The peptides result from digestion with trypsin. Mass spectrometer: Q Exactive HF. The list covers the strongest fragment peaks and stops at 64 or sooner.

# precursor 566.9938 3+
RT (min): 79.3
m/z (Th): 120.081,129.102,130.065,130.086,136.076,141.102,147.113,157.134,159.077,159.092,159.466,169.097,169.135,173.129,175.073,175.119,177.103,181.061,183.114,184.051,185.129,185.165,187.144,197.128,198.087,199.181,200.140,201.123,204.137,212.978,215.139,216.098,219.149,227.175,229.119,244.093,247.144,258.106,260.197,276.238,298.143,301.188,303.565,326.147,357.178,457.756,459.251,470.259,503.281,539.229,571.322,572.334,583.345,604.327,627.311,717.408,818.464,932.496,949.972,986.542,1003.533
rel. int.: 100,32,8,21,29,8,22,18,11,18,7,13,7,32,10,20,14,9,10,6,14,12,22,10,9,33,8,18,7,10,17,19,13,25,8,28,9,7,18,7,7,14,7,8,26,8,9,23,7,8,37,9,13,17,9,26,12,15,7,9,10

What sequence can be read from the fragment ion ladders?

The precursor m/z of 566.9938 at charge 3+ translates to a neutral mass of 1697.960 Da.

Series: y; read from: C-terminus; start: water plus a proton (19.018):
y1 147.113: +128.095 = K
y2 260.197: +113.084 = L/I
y(n) 604.327: +344.130 = residues left unassigned
y(n) 717.408: +113.081 = L/I
y(n) 818.464: +101.056 = T
y(n) 932.496: +114.032 = N
y(n) 1003.533: +71.037 = A
Final y -> MH+: 695.43 = residues left unassigned

The b series goes from the N-terminus, and its starting value is a proton (1.007):
b2 244.093: +243.086 = a gap, perhaps D + Q, or E + N, or G + W
b3 357.178: +113.085 = L/I
b4 470.259: +113.081 = L/I
b5 583.345: +113.086 = L/I

b 583.345 plus y 1003.533 differs from the neutral mass plus two protons by 113.10 = L/I

Together the steps give <243.086>LLLLANTL<344.130>LK, with each open stretch written as its mass. I and L are not distinguished.

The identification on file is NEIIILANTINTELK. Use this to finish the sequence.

243.086 Da is NE, whose residues add up to 243.086.
344.130 Da is NTE, whose residues add up to 344.133.
Its calculated mass is 1697.956 Da, and the precursor gives 1697.960.

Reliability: firm, 99%
Peak labels: 129.102 y1-H2O; 130.086 y1-NH3; 147.113 y1; 216.098 a2; 244.093 b2; 260.197 y2; 357.178 b3; 457.756 y8-H2O²⁺; 470.259 b4; 583.345 b5; 604.327 y5; 717.408 y6; 818.464 y7; 932.496 y8; 1003.533 y9